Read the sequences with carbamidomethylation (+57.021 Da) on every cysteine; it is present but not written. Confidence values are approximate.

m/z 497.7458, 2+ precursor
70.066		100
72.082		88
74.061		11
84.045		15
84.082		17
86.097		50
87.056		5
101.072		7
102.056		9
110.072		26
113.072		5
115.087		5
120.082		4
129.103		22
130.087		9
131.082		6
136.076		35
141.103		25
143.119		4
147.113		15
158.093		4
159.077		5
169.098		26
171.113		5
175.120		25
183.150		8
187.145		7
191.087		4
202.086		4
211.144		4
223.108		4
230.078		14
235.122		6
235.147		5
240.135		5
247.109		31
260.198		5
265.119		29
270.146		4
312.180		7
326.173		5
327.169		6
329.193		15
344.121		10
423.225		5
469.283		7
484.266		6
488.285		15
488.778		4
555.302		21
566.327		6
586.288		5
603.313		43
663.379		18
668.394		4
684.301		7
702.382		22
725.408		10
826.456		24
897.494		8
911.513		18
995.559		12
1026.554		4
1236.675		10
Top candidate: EYVDNNLK 0.99
Monoisotopic mass: 993.4767 Da
Precursor error: +0.3 ppm
Matched intensity: 42%
Bonds covered: 5 of 7
Taxon: Streptomyces rimosus
Explained peaks:
ion	m/z
y1	147.113
y2	260.198
y4	488.285
y5	603.313
y6	702.382
y1-18	129.103
y1-17	130.087
y5-17	586.288
a1	102.056
a2	265.119
int(DNN)	344.121
V immonium	72.082
E-18 immonium	84.045
K-17 immonium	84.082
L/I immonium	86.097
N immonium	87.056
Y immonium	136.076

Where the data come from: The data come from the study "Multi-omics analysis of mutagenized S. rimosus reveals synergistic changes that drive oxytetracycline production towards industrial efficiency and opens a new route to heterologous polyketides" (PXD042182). This one is from Streptomyces rimosus subsp. rimosus. The sample: material: cells. Digestion of the proteins employed trypsin. Spectrometer: Q Exactive HF. These are deconvoluted peaks, so an ion of higher charge, the precursor included, can appear at its 1+ m/z.